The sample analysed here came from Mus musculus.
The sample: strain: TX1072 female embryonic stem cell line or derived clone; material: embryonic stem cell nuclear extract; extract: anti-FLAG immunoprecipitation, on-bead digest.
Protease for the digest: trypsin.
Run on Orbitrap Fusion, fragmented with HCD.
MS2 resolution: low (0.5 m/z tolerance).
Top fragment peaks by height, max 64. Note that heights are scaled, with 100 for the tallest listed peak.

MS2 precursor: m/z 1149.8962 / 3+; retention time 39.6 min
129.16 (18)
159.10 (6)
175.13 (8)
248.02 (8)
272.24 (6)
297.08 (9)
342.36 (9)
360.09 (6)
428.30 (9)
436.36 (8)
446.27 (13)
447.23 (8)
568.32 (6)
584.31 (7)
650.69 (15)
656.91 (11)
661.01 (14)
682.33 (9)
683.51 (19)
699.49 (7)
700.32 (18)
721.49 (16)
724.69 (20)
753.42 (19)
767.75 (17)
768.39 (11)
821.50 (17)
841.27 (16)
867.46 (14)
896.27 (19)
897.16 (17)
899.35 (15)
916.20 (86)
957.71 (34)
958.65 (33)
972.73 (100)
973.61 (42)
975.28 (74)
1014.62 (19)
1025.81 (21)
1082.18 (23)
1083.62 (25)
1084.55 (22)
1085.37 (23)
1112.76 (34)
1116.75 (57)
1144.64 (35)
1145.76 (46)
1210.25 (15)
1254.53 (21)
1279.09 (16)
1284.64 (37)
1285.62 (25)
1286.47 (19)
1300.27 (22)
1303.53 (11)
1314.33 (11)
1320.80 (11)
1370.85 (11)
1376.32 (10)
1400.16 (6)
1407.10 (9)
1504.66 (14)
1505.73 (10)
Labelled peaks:
972.73	b19^2
916.20	b18^2
975.28	b10
1112.76	b22^2
957.71	y18^2
724.69	b14^2
129.16	y1-18
821.50	b8
767.75	b15^2
661.01	y12^2
1504.66	y14
446.27	y4
1314.33	y25^2
1320.80	y12
1303.53	y12-17
1505.73	y14 13C
428.30	y4-18
175.13	y3^2
248.02	y2
159.10	imm(W)
Putative peptide: ATLANGHRPGQQSESPAQLPSPACTSTQWPTTK, 0.90
Molecular formula: C146H231N45O50S
Bonds covered: 11 of 32
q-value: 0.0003
Protein's organism: Mus musculus